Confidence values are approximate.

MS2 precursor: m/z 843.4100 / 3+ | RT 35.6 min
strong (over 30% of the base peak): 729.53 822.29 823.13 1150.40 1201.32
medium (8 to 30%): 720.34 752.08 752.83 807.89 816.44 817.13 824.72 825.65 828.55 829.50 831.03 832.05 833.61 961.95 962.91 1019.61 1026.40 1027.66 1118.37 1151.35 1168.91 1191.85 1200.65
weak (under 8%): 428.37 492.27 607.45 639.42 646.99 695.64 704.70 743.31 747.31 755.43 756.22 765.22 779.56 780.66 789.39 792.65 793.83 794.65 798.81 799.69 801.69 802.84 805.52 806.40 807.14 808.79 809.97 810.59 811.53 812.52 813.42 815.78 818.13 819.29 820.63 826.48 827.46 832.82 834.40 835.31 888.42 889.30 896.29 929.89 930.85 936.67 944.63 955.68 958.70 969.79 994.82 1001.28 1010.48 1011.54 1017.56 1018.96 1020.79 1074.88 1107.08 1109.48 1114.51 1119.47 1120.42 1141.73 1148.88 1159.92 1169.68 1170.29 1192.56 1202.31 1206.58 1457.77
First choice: KTSC(cam)EFTGDILRTPVSEDM(ox)LGR
Estimated probability: 0.99
Chemical formula: C105H174N30O38S2; Matched intensity: 16%; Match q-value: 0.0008; Source protein: V-type proton ATPase subunit B, brain isoform (Atp6v1b2, P62814)
Annotation: {"1150.40": "y20++", "752.08": "y13++", "1168.91": "b21-NH3++ or b21-H2O++", "1200.65": "y21++", "1026.40": "b9 or y18++", "961.95": "y17++ or b17++", "1191.85": "y21-H2O++ or y21-NH3++", "492.27": "y4"}

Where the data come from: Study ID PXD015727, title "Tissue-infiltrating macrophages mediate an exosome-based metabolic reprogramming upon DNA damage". This one is from Mus musculus. Recorded for this sample: run type: fraction series; material: bone marrow-derived macrophage conditioned medium; medium: serum-free medium; time: 24 hours culture; extract: SDS-PAGE gel slices, in-gel trypsin digest. Protease used: trypsin. Note that the instrument was LTQ Orbitrap. Fragments were measured at unit resolution, so match them within 0.5 m/z.